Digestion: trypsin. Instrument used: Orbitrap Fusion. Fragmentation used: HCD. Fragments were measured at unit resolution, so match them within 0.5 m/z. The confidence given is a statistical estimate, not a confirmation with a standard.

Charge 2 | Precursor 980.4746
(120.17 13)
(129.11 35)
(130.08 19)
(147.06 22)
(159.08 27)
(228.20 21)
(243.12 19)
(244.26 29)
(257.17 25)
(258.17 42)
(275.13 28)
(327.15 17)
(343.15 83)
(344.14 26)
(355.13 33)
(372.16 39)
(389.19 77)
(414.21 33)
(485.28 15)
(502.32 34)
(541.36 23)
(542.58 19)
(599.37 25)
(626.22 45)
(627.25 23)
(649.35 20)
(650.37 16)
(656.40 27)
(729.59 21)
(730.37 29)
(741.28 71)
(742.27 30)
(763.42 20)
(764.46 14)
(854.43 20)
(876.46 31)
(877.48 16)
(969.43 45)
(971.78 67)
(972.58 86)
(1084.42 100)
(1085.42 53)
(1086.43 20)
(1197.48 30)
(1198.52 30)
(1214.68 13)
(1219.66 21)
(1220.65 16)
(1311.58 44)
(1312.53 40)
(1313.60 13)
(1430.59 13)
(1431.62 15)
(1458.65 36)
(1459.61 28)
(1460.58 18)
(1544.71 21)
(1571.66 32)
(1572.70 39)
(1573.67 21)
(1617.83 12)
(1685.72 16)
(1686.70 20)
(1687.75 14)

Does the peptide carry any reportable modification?
No.

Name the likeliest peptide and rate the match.
RADAPDDLDDLNFLNQK
Probability correct: 99%

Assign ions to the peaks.
m/z 147.06: y1
m/z 275.13: y2
m/z 389.19: y3
m/z 502.32: y4
m/z 649.35: y5
m/z 763.42: y6
m/z 876.46: y7
m/z 1219.66: y10
m/z 1617.83: y14
m/z 228.20: b2
m/z 343.15: b3
m/z 414.21: b4
m/z 626.22: b6
m/z 741.28: b7
m/z 854.43: b8
m/z 969.43: b9
m/z 1084.42: b10
m/z 1197.48: b11
m/z 599.37: b11^2+
m/z 1311.58: b12
m/z 656.40: b12^2+
m/z 1458.65: b13
m/z 1571.66: b14
m/z 1685.72: b15
m/z 257.17: y2-18
m/z 372.16: y3-17
m/z 1431.62: y12-18
m/z 129.11: a1
m/z 1430.59: a13
m/z 485.28: y4-17 or b9^2+
m/z 971.78: prec-18^2+
m/z 120.17: imm(F)
m/z 627.25: b6 iso1
m/z 742.27: b7 iso1
m/z 877.48: y7 iso1
m/z 1085.42: b10 iso1
m/z 1220.65: y10 iso1
m/z 1312.53: b12 iso1
m/z 1459.61: b13 iso1
m/z 1572.70: b14 iso1
m/z 1686.70: b15 iso1

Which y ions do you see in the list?
y1, y2, y3, y4, y5, y6, y7, y10 and y14.